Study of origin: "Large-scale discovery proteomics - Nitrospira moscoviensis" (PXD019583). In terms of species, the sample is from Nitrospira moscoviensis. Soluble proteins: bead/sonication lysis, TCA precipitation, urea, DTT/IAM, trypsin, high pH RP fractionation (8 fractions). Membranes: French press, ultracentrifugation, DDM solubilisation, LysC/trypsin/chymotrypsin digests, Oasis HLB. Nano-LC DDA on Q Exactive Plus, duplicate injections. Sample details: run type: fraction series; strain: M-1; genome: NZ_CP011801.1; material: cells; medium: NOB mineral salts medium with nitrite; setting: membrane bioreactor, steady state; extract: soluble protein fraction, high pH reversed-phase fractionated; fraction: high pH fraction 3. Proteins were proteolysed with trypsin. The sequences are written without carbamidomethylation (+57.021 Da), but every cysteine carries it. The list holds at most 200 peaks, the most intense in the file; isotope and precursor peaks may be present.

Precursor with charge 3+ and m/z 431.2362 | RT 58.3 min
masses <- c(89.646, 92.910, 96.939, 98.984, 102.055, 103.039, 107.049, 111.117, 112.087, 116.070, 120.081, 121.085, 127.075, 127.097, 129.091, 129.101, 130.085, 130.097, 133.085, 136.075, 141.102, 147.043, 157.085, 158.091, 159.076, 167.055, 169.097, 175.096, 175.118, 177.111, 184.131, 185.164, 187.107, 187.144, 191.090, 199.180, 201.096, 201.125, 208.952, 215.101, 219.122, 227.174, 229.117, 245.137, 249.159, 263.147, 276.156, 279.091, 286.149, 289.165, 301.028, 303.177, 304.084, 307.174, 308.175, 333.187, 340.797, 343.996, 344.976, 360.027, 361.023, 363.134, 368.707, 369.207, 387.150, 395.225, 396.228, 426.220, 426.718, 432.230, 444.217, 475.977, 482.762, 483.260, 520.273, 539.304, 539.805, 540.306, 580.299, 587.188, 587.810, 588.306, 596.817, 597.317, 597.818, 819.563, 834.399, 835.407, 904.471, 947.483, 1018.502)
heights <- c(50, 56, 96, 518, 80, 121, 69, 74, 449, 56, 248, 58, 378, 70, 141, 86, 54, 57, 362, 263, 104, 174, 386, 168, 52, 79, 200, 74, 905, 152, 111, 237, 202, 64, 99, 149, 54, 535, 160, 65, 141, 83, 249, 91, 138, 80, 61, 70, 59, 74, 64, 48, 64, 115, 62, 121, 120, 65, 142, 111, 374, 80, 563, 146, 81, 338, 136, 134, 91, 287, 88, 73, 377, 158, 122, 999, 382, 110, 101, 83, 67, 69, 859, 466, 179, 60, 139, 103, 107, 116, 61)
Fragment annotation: [(175.118, "y1"), (368.707, "y5 2+"), (426.220, "y6 2+"), (482.762, "y7 2+"), (539.304, "y8 2+"), (596.817, "y9 2+"), (215.101, "b2"), (158.091, "y1-NH3"), (286.149, "y2-H2O"), (834.399, "y6-NH3"), (947.483, "y7-NH3"), (587.810, "y9-H2O 2+"), (588.306, "y9-NH3 2+"), (187.107, "a2"), (102.055, "immonium E"), (112.087, "immonium R-NH3"), (136.075, "immonium Y"), (369.207, "y5 2+ iso1"), (426.718, "y6 2+ iso1"), (483.260, "y7 2+ iso1"), (539.805, "y8 2+ iso1"), (540.306, "y8 2+ iso2"), (597.317, "y9 2+ iso1"), (597.818, "y9 2+ iso2"), (835.407, "y6-NH3 iso1")]
Ranked matches: {"VDILDRYIER": 0.99}
Modified residues: none; Elemental formula: C57H94N16O18; Intensity explained: 44%; Bonds covered: 6 of 9; From protein: CBS domain-containing protein (NITMOv2_1283, A0A0K2G9R5); Location: 40-49; Protein's organism: Nitrospira moscoviensis; Precursor neutral mass: 1290.687 Da; Order not fixed by the main ion series: R6-E9